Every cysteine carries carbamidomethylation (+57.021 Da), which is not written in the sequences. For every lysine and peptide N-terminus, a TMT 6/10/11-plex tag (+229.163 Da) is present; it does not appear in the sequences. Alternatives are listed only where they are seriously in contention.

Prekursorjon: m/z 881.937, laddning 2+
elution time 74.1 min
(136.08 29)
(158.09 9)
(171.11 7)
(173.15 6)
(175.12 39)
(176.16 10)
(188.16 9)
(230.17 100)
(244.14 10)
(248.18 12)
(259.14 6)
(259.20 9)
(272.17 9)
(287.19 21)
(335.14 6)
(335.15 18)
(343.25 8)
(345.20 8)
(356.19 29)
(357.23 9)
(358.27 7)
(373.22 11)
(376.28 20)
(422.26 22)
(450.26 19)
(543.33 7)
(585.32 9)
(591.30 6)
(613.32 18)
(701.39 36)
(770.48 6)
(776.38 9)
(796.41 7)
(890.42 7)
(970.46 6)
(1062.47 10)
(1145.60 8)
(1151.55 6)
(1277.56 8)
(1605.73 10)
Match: GYYYNGDSAGLPTR [0.99]
Molecular formula: C76[13C]4H116N19[15N]O25 | Monoisotopic mass: 1761.8525 Da | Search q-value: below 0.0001 | Protein's organism: Mus musculus
Ions assigned: 136.08 (immonium Y), 158.09 (y1-17), 171.11 (GL internal), 175.12 (y1), 230.17 (intact tag), 259.14 (y2-17), 259.20 (a1), 287.19 (b1), 335.14 (YNG internal), 356.19 (y3-17), 373.22 (y3), 422.26 (a2), 450.26 (b2), 543.33 (y5), 585.32 (a3), 613.32 (b3), 701.39 (y7), 776.38 (b4), 890.42 (b5), 970.46 (y10-17), 1062.47 (b7), 1277.56 (b10)

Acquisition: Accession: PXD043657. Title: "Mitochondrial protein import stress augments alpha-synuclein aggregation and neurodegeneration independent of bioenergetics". Taxon: Mus musculus. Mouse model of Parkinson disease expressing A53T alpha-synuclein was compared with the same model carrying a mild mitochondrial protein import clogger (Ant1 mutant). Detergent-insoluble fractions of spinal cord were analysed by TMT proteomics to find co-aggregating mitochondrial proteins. Sample details: material: spinal cord, Triton X-100 insoluble fraction; extract: 0.5% Triton X-100 insoluble fraction. The proteins underwent trypsin digestion. The peptides were measured on Orbitrap Fusion Lumos.